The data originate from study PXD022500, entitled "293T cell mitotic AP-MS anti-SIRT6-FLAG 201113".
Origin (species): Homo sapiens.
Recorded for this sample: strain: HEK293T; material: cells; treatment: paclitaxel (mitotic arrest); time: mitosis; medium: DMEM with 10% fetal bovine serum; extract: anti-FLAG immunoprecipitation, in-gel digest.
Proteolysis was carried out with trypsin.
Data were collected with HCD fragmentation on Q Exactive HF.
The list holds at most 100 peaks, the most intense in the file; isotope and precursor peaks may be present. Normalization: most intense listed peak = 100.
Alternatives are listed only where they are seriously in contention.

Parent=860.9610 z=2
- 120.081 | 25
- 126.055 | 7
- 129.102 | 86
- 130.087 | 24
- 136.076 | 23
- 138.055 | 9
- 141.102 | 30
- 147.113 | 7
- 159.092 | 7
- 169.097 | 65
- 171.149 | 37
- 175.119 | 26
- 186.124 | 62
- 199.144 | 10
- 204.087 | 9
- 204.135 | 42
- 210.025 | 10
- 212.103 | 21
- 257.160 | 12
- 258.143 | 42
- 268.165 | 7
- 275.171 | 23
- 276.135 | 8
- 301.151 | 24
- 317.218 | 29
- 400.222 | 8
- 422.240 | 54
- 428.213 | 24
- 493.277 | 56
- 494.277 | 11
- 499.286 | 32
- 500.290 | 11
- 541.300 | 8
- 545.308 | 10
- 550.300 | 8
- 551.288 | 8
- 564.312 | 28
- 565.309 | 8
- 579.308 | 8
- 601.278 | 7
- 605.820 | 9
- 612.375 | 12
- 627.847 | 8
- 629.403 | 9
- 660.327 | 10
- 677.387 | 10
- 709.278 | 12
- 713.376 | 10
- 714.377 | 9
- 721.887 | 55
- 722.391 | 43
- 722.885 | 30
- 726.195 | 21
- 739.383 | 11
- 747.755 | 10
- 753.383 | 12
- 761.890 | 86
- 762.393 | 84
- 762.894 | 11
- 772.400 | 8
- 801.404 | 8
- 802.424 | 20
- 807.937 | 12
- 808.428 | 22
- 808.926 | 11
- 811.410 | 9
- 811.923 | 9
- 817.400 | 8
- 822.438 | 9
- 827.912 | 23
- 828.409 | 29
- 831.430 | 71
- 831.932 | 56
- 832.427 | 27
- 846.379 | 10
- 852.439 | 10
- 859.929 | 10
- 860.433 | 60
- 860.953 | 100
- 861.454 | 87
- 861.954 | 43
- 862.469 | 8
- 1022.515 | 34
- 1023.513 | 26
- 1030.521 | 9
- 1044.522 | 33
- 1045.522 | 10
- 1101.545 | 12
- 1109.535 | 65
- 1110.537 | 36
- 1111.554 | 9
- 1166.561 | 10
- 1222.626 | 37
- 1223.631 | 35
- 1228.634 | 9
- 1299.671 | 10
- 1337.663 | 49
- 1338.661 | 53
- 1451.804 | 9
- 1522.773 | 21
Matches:
1. VVK(+57.02)DLSSEELAAFQK, good
Mods: carbamidomethylation on K3
Calculated mass: 1719.9043 Da
Bonds covered: 12 of 14
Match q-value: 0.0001
Protein's organism: Homo sapiens
Precursor neutral mass: 1719.907 Da
Identified fragments:
- 120.081: F immonium
- 129.102: y1-H2O
- 130.087: y1-NH3
- 147.113: y1
- 171.149: a2
- 199.144: b2
- 257.160: y2-H2O
- 258.143: y2-NH3
- 275.171: y2
- 276.135: int(FQ)
- 301.151: int(K(+57.02)D)
- 400.222: int(VK(+57.02)D)
- 422.240: y3
- 493.277: y4
- 494.277: y4 13C
- 499.286: b4
- 500.290: b4 13C
- 564.312: y5
- 579.308: b10^2
- 605.820: b11-H2O^2
- 612.375: b5
- 660.327: y12-H2O^2
- 677.387: y6
- 753.383: y13-NH3^2
- 761.890: y13^2
- 762.393: y13^2 13C
- 762.894: y13^2 13C2
- 802.424: y14-H2O^2
- 811.410: y14^2
- 852.439: p-NH3^2
- 860.953: p^2
- 861.454: p^2 13C
- 861.954: p^2 13C2
- 1022.515: y9
- 1023.513: y9 13C
- 1044.522: b9
- 1045.522: b9 13C
- 1109.535: y10
- 1110.537: y10 13C
- 1222.626: y11
- 1223.631: y11 13C
- 1228.634: b11
- 1299.671: b12
- 1337.663: y12
- 1338.661: y12 13C
- 1522.773: y13